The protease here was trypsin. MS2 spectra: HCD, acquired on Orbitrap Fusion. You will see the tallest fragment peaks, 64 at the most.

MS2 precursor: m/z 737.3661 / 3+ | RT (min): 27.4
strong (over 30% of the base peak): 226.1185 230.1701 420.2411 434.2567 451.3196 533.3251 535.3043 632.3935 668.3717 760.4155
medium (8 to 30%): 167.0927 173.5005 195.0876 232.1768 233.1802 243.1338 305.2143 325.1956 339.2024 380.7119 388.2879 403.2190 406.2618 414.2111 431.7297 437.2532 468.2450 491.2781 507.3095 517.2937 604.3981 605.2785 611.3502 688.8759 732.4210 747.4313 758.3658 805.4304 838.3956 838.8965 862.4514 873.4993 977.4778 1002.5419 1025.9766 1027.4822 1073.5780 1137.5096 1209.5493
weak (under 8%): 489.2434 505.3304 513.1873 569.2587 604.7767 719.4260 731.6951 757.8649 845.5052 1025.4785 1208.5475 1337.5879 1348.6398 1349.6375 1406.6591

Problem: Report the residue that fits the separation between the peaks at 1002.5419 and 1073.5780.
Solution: They sit 71.0361 apart, and that matches alanine (A) (residue mass 71.0371).

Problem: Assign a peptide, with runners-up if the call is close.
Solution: [TMTpro]-ETPQLEAC[Carbamidomethyl]DGHGC[Carbamidomethyl]K[TMTpro]
How sure: 0.99
Alternative assignments: n/a

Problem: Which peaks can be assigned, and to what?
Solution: y1 (451.3196), y2 (611.3502), y3 (668.3717), y4 (805.4304), y4 2+ (403.2190), y5 (862.4514), y5 2+ (431.7297), y6 (977.4778), y6 2+ (489.2434), y7 (1137.5096), y7 2+ (569.2587), y8 (1208.5475), y8 2+ (604.7767), y9 (1337.5879), y12 2+ (838.3956), b1 (434.2567), b2 (535.3043), b4 (760.4155), b5 (873.4993), b6 (1002.5419), b7 (1073.5780), b9 (1348.6398), b2-H2O (517.2937), a1 (406.2618), a2 (507.3095), a4 (732.4210), a5 (845.5052), parent-NH3 3+ (731.6951), int GH-CO (167.0927), int GH (195.0876), int PQ (226.1185), int LE (243.1338), int PQL (339.2024), int PQLE (468.2450), tag ion (305.2143), y8 2+ 13C (605.2785), y12 2+ 13C (838.8965), y8 13C (1209.5493), b9 13C (1349.6375)

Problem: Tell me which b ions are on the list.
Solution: b1, b2, b4, b5, b6, b7 and b9.

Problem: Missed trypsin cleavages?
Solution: No missed cleavages.

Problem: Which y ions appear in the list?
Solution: y1, y2, y3, y4, y5, y6, y7, y8, y9 and y12.